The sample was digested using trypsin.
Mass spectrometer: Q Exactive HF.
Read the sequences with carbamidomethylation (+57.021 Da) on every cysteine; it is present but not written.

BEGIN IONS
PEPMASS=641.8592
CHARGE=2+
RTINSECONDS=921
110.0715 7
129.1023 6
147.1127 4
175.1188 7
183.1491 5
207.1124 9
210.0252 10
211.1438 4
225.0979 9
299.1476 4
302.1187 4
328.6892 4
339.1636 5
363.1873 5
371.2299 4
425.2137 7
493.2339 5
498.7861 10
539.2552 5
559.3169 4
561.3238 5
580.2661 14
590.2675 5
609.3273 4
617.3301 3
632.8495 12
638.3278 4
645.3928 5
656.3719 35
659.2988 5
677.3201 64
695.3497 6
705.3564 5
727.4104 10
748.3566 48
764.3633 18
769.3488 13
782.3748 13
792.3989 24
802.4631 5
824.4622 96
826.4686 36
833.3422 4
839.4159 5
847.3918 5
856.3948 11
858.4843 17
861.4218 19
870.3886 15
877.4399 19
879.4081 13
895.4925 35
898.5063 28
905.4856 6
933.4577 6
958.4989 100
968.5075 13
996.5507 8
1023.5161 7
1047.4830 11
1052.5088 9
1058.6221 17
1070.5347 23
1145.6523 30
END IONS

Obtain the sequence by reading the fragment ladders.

The neutral mass calculated from the precursor m/z 641.8592 and charge 2+ is 1281.704 Da.

y ions in order from the C-terminus, measured from water plus a proton (19.018):
y1 147.1127: +128.0949 = K
y? 645.3928: +498.2801 = an unread stretch
y? 1058.6221: +413.2293 = an unread stretch
y? 1145.6523: +87.0302 = S
End of the y ladder to MH+: 137.06 = H

b fragments, read from the N-terminus, starting with one proton (1.007):
b2 225.0979: +224.0906 = maybe H + S; order not shown
b4 425.2137: +200.1158 = maybe L/I + S, or T + V; order not shown
b? 539.2552: +114.0415 = maybe N, or G + G
b? 638.3278: +99.0726 = V
b? 695.3497: +57.0219 = G
b? 782.3748: +87.0251 = S
b? 1023.5161: +241.1413 = maybe L/I + Q; order not shown
MH+ less water exceeds the last b ion by 241.18, corresponding to maybe K + L/I; order not shown

Given the precursor mass, the b ion at 1023.5161 and the y ion at 147.1127 break bonds that are 113.09 apart: L/I

Together the steps give HS[200.1158][114.0415]VGS[241.1413]LK, with each open stretch written as its mass. Each L may be isoleucine.

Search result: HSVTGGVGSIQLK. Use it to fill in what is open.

VT accounts for the 200.1158 gap (calc. 200.116).
GG accounts for the 114.0415 gap (calc. 114.043).
IQ accounts for the 241.1413 gap (calc. 241.143).
The peptide's calculated mass is 1281.704 Da.

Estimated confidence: confident
Peak annotations: y(12) 1145.6523, b(10)-H2O 877.4399, b(9)-H2O 764.3633, y(11) 1058.6221, b(9) 782.3748, precursor-H2O(2+) 632.8495, b(2) 225.0979, imm. H 110.0715, b(4) 425.2137, b(11) 1023.5161, y(1)-H2O 129.1023, b(8) 695.3497, y(6) 645.3928, b(6) 539.2552, y(1) 147.1127, y(3)-NH3 371.2299, b(7) 638.3278